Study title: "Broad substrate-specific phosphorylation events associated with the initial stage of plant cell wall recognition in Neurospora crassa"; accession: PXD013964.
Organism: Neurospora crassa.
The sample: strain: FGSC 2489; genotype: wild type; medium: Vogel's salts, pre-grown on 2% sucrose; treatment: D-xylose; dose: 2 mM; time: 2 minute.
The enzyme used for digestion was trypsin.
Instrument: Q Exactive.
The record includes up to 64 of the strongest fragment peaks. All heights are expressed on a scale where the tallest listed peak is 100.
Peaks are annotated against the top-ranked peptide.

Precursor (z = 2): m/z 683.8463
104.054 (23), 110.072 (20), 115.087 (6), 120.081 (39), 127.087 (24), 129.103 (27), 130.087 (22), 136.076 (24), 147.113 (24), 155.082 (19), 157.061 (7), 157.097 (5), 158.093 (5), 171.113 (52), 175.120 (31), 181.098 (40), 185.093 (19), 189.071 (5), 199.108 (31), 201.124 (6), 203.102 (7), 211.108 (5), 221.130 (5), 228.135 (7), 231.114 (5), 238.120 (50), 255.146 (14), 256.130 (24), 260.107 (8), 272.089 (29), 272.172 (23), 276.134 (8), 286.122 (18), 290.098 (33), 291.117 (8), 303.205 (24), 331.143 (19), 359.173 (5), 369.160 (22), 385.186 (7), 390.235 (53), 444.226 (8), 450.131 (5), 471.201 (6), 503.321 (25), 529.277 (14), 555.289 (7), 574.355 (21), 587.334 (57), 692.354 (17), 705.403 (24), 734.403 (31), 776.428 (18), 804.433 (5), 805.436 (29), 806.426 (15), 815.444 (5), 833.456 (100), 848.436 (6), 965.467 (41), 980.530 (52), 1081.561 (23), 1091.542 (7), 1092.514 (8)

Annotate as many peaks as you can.
833.456  y(9)
390.235  y(4)
980.530  y(10)
238.120  GPT-H2O internal
120.081  imm F
129.103  y(1)-H2O
503.321  y(5)
147.113  y(1)
303.205  y(3)
705.403  y(7)
256.130  GPT internal
104.054  imm M
1081.561  y(11)
130.087  y(1)-NH3
369.160  b(4)-H2O
574.355  y(6)
331.143  GAMA internal
776.428  y(8)
286.122  b(3)
260.107  GAM internal
276.134  FGA internal
189.071  b(2)
815.444  y(9)-H2O

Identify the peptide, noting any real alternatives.
1. MGPTFGAMALSGVK - 99%

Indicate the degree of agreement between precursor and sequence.
Theoretical m/z 683.8465; mass error -0.3 ppm.

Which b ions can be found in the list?
b2 and b3.

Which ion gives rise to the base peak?
What appears at m/z 833.456 is y(9), namely the last 9 residues (GAMALSGVK), charge 1+.

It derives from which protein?
Thiamine thiazole synthase (NCU06110, Q1K6I4), residues 312 to 325.